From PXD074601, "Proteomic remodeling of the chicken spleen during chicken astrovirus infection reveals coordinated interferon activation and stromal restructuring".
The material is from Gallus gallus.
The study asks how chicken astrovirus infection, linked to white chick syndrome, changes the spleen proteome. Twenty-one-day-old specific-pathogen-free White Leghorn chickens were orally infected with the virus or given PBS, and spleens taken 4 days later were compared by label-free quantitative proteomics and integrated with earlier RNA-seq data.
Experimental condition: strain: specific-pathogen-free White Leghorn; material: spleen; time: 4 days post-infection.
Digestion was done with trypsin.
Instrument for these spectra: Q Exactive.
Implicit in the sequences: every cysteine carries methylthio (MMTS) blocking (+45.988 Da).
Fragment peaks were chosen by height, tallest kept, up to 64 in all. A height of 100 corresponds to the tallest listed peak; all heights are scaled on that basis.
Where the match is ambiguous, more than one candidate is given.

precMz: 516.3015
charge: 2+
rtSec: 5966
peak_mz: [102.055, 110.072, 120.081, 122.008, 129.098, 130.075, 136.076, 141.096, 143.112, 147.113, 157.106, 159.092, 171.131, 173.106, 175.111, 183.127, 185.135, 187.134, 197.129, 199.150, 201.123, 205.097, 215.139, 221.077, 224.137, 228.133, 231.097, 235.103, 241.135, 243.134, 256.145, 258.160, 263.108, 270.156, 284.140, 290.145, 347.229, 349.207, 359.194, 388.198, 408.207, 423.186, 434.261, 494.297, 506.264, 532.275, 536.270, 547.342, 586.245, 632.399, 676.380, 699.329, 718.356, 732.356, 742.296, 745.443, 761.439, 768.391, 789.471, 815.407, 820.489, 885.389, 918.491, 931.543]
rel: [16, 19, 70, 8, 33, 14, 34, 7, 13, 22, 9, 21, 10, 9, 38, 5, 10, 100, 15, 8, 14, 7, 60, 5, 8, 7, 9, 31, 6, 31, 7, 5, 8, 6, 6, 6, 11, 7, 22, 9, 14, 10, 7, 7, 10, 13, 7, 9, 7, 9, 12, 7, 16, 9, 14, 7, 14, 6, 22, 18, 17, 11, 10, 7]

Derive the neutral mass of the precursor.
Neutral mass = 2 × (m/z − 1.00728) = 1030.588 Da.

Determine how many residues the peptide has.
9 residues in total.

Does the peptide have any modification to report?
Modifications to report: none.

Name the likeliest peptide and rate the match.
LELELSSLK (99%)

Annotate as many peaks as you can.
y1 = 147.113 | y3 = 347.229 | y4 = 434.261 | y5 = 547.342 | y6 = 676.380 | y7 = 789.471 | b2 = 243.134 | a2 = 215.139 | E immonium = 102.055

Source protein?
Calcium-binding and coiled-coil domain-containing protein 2 (CALCOCO2, A0A8V1AB00), residues 247 to 255.

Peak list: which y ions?
y1, y3, y4, y5, y6 and y7.